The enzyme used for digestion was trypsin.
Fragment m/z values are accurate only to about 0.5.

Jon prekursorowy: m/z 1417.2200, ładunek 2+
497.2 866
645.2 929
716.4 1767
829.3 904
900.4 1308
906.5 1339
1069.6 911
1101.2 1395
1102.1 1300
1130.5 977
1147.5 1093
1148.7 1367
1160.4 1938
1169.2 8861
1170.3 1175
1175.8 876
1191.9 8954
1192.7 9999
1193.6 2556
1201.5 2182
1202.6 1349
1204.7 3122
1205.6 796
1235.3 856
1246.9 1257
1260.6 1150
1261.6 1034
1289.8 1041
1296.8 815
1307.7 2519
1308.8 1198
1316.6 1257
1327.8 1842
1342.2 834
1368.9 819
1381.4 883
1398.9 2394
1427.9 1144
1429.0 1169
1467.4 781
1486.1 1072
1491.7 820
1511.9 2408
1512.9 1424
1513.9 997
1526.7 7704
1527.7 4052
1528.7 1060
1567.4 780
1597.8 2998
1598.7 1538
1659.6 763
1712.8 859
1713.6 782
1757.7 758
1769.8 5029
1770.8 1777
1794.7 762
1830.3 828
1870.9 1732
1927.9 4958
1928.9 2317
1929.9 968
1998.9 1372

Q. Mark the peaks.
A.
  497.2 b6
  645.2 y7
  716.4 y8
  900.4 y10
  906.5 b10
  1130.5 y12
  1169.2 y25++
  1201.5 y13
  1202.6 y13 M+1
  1204.7 y26++
  1289.8 b15-H2O
  1296.8 y28++
  1307.7 b15
  1308.8 b15 M+1
  1316.6 y14
  1526.7 y16
  1527.7 y16 M+1
  1597.8 y17
  1598.7 y17 M+1
  1712.8 y18
  1713.6 y18 M+1
  1769.8 y19
  1770.8 y19 M+1
  1870.9 y20
  1927.9 y21
  1928.9 y21 M+1
  1998.9 y22

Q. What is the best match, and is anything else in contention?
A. AVAALAPQLAGTGDAPLDADDALAAAAAADR (confidence 0.99)

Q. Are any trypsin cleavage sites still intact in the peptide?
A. Count: 0.

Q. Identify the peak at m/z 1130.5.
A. The signal at m/z 1130.5 is annotated y12: the last 12 residues (DDALAAAAAADR), charge 1+.